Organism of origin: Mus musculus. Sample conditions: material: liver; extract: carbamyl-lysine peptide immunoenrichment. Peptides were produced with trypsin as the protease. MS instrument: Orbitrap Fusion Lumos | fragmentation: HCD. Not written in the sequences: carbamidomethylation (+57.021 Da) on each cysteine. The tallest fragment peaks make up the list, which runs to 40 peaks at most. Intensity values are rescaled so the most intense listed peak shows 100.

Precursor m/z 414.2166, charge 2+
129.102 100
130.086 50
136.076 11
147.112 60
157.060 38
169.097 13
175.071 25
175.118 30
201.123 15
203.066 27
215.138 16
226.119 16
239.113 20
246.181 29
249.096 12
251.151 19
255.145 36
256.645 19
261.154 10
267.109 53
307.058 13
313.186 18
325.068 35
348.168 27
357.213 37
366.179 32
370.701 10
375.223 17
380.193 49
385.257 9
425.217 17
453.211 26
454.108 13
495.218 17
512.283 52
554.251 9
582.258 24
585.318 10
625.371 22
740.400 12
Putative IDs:
#1 SDLHEVK (99%)
Modified residues: none
Monoisotopic mass: 826.4185 Da
Mass error: +0.2 ppm
Explained intensity: 71%
Cleavages seen: 6 of 6
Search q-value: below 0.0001
Protein: Mitochondrial Rho GTPase 1 (Rhot1, Q8BG51)
Position in protein: 542-548
Taxon: Mus musculus
Observed mass: 826.419 Da
Explained peaks:
m/z 129.102: y1-H2O
m/z 130.086: y1-NH3
m/z 147.112: y1
m/z 175.071: a2
m/z 203.066: b2
m/z 239.113: internal HE-CO
m/z 246.181: y2
m/z 249.096: internal HE-H2O
m/z 251.151: internal LH
m/z 256.645: y4++
m/z 267.109: internal HE
m/z 313.186: y5++
m/z 357.213: y3-H2O
m/z 366.179: internal DLH
m/z 370.701: y6++
m/z 375.223: y3
m/z 380.193: internal LHE
m/z 425.217: a4
m/z 453.211: b4
m/z 495.218: internal DLHE
m/z 512.283: y4
m/z 582.258: b5
m/z 625.371: y5
m/z 740.400: y6